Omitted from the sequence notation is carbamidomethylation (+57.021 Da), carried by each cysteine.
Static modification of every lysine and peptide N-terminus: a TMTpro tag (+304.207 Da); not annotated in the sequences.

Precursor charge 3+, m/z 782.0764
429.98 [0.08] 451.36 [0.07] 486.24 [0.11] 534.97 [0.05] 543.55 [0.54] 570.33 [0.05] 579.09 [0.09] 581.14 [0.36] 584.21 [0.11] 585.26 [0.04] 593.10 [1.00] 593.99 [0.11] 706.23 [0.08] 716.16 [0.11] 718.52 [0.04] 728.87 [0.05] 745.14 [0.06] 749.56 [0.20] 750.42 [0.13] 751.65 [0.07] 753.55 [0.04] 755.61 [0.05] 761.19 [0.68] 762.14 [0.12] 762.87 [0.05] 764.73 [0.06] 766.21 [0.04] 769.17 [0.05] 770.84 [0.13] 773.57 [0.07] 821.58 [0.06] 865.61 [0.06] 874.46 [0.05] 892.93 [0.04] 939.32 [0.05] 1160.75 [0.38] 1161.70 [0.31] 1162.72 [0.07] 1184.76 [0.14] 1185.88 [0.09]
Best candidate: HQSSNLNVPELNSINMSR, high, 90%
Explained intensity: 56%
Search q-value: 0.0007
Protein: Ran-binding protein 9 (RANBP9, Q96S59)
Position in protein: 532-549
Order not shown by the fragments: H1-Q2, S3-N5, P9-E10, N12-R18
Peak annotations:
m/z 821.58: y7
m/z 1160.75: y10
m/z 581.14: y10²⁺
m/z 570.33: b2
m/z 429.98: b5²⁺
m/z 486.24: b6²⁺
m/z 543.55: b7²⁺
m/z 1184.76: b8
m/z 593.10: b8²⁺
m/z 706.23: b10²⁺
m/z 762.87: b11²⁺
m/z 753.55: b11-H2O²⁺
m/z 1161.70: y10 isotope
m/z 1185.88: b8 isotope

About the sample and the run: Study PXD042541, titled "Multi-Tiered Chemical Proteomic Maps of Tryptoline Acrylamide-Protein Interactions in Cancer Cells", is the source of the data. This sample is of Homo sapiens origin. Sample conditions: strain: Ramos; material: cells. Proteolysis: trypsin. Fragmentation type: CID. Fragment masses are of low resolution, good to about 0.5 m/z.